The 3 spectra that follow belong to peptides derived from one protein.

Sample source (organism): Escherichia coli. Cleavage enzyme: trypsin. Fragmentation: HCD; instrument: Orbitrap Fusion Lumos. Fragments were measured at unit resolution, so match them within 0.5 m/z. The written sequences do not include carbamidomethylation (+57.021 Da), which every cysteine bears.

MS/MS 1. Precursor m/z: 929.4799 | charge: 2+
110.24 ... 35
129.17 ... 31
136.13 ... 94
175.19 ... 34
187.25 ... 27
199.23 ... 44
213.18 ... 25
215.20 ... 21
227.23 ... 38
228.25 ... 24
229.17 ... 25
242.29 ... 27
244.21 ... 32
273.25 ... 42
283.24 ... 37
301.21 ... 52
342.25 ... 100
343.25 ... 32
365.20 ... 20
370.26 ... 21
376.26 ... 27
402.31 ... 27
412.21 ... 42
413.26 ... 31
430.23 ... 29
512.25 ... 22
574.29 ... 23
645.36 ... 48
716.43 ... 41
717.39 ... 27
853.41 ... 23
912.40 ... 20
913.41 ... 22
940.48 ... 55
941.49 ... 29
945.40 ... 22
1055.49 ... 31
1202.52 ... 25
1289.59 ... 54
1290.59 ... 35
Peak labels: 110.24 = immonium H; 175.19 = y1; 199.23 = a2; 227.23 = b2; 229.17 = y2-NH3; 342.25 = b3; 574.29 = y5; 645.36 = y6; 716.43 = y7; 853.41 = y8; 940.48 = y9; 941.49 = y9 13C; 1055.49 = y10; 1202.52 = y11; 1289.59 = y12; 1290.59 = y12 13C
Sequence: LLDVQSFDSHAAQSLAR - 99%

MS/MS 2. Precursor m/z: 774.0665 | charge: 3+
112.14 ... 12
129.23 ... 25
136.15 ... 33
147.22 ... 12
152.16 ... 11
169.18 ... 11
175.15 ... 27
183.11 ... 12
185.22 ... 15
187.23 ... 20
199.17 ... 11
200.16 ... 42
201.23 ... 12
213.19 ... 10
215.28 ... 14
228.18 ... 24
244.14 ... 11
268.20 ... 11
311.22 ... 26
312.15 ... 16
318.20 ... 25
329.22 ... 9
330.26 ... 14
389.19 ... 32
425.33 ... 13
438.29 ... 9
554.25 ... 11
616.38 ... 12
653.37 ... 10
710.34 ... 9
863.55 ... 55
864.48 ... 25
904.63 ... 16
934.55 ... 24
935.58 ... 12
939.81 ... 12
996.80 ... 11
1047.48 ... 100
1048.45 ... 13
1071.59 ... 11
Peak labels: 175.15 = y1; 200.16 = a2; 213.19 = y3^2; 228.18 = b2; 311.22 = b3-H2O; 329.22 = b3; 425.33 = y3; 554.25 = y4; 616.38 = y10^2 or b12-H2O^2; 653.37 = y5; 863.55 = y7; 864.48 = y7 13C; 904.63 = y16^2; 934.55 = y8; 935.58 = y8 13C; 996.80 = y18^2; 1047.48 = y19^2; 1071.59 = y9
Sequence: NLTLASSSLSDCHAPLVEHIR - 90%

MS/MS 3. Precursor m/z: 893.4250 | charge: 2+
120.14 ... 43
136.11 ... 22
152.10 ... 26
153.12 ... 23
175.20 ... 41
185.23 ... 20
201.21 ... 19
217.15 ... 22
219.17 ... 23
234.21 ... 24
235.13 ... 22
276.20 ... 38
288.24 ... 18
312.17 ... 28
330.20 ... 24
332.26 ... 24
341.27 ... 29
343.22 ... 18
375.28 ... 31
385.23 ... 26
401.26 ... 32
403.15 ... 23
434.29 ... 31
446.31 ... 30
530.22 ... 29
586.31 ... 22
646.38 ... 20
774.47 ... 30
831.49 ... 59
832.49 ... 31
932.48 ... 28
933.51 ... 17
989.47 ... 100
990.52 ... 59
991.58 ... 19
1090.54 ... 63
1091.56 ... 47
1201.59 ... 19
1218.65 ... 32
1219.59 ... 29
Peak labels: 120.14 = immonium F; 175.20 = y1; 276.20 = y2; 375.28 = y3; 403.15 = b4-H2O; 446.31 = y4; 646.38 = y6; 774.47 = y8; 831.49 = y9; 832.49 = y9 13C; 932.48 = y10; 933.51 = y10 13C; 989.47 = y11; 990.52 = y11 13C; 1090.54 = y12; 1091.56 = y12 13C; 1201.59 = y13-NH3; 1218.65 = y13; 1219.59 = y13 13C
Sequence: EGFSM[Oxidation]QTGTGGASLAVTR - 99%

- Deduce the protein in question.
  Citrate lyase alpha chain (citF, P75726).

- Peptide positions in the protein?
  NLTLASSSLSDCHAPLVEHIR (92-112), EGFSMQTGTGGASLAVTR (270-287), LLDVQSFDSHAAQSLAR (323-339).

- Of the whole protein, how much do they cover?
  56 of its 510 residues (11%).